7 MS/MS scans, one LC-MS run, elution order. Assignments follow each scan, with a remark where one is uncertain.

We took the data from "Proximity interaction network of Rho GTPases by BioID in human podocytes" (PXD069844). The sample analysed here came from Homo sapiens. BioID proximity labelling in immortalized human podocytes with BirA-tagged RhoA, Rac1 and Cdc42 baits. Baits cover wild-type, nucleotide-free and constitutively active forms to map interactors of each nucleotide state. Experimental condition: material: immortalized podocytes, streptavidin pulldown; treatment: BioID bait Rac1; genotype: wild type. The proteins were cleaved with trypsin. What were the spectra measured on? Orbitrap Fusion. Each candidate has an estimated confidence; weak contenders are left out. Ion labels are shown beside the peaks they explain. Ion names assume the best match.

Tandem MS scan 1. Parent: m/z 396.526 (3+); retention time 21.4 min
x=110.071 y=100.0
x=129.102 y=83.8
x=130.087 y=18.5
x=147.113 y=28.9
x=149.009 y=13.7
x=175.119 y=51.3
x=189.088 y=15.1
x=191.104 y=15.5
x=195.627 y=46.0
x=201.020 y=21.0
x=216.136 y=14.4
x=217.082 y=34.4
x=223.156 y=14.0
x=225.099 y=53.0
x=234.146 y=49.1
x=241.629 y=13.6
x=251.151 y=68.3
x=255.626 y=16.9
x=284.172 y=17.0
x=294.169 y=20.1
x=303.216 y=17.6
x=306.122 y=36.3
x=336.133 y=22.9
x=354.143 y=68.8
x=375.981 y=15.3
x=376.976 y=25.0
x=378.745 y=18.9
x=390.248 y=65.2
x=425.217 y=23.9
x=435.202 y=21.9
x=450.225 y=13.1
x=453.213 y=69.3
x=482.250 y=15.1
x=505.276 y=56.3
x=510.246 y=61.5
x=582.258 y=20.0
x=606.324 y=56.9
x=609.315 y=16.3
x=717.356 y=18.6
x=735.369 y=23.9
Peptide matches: no peptide assigned

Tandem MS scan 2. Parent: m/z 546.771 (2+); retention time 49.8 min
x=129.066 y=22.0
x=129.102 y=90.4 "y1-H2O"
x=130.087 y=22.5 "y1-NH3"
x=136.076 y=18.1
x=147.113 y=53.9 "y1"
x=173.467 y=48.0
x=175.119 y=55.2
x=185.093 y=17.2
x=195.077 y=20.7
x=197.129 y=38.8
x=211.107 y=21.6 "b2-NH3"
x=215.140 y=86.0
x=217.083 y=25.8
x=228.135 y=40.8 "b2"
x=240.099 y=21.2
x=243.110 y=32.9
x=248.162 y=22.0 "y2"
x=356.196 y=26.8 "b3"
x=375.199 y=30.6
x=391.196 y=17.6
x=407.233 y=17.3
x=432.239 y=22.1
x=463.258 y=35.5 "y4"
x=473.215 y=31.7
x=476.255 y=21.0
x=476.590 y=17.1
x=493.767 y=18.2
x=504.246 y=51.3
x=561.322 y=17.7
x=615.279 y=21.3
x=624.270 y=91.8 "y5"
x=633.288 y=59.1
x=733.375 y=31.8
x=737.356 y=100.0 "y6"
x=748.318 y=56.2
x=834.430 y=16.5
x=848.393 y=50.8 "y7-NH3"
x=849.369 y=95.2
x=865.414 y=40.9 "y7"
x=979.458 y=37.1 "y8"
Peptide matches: {"INQLC(+58.01)SQTK": "confident, 99%"}
Probable second peptide in the scan: ELTDEEAER, 2+, precursor 546.25. Ions: y1 175.12, y3 375.20, y4 504.25, y5 633.29, y6 748.32, y7 849.37

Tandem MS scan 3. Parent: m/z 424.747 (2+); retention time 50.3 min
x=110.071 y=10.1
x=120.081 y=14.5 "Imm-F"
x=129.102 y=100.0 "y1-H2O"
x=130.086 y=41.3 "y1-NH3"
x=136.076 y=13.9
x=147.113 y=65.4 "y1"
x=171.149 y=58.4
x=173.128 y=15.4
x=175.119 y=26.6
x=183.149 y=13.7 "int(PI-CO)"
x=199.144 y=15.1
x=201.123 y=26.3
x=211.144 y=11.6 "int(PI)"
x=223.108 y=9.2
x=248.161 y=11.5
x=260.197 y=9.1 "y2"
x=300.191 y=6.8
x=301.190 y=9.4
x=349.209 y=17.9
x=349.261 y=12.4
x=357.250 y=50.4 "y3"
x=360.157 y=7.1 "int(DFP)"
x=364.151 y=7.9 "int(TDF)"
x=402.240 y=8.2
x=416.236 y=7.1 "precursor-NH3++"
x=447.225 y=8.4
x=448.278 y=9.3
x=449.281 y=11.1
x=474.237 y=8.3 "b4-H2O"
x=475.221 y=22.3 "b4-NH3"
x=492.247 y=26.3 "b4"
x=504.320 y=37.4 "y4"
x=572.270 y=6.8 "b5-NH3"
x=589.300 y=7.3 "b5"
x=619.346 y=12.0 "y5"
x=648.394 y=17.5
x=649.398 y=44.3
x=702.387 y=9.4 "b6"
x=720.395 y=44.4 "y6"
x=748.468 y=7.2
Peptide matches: {"KTDFPIK": "confident, 99%"}
Probable second peptide in the scan: VVTVVTTK, 2+, precursor 423.77. Ions: b2 199.14, y2 248.16, b3 300.19, y3 349.21, y4 448.28, y6 648.39

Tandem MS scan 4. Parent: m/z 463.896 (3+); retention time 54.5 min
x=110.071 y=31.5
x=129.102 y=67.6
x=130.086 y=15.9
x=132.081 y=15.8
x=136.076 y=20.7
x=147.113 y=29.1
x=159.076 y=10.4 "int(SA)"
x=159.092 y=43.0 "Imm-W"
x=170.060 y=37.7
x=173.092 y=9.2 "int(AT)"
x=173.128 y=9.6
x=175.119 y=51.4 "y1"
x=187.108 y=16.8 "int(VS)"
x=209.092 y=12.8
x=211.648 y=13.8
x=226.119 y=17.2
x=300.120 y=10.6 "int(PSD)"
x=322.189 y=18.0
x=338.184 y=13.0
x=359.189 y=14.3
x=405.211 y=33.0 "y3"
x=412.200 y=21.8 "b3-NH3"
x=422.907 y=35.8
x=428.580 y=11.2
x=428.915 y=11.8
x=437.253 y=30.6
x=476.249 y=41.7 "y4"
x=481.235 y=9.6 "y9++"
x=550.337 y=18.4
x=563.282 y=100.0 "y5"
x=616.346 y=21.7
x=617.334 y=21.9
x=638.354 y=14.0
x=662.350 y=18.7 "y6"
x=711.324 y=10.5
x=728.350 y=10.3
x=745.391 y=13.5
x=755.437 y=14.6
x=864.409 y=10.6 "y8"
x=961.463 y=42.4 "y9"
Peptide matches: {"WNKPSDVSATER": "confident, 99%"}

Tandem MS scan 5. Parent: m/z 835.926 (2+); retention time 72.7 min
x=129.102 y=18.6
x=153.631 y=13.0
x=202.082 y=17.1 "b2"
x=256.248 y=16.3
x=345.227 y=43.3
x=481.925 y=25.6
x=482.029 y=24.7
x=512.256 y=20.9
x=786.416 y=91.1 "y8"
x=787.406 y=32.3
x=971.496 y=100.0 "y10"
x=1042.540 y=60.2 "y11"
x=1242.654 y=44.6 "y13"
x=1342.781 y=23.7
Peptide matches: {"SNQVSIAGQPAGVESAR": "fairly confident, 90%"}

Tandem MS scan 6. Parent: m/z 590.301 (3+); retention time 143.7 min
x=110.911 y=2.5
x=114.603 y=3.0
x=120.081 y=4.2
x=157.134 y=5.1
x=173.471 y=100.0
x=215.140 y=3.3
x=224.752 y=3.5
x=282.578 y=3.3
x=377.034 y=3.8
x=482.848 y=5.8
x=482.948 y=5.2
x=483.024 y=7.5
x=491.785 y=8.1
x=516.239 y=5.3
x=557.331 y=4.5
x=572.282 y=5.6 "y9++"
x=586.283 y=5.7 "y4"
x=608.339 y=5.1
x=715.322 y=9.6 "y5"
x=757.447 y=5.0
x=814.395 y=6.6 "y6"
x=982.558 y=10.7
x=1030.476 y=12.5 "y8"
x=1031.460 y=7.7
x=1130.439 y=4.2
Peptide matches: {"QGVLEVLSEVEC(+58.01)HLR": "fairly confident, 90%"}

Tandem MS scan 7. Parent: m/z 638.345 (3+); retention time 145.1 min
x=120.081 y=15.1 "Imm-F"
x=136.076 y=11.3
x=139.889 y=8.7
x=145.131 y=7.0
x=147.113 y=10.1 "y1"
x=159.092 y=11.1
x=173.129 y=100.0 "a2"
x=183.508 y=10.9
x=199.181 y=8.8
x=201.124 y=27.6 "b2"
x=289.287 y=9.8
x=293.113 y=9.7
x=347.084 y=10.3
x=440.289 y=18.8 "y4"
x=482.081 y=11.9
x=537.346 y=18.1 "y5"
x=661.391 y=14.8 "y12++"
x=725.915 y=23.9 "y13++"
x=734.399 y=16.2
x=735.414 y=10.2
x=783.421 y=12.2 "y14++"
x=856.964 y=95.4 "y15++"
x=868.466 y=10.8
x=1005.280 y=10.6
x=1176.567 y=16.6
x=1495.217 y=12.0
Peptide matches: {"TVFDEAIRAVLC(+58.01)PPPVK": "fairly confident, 90%"}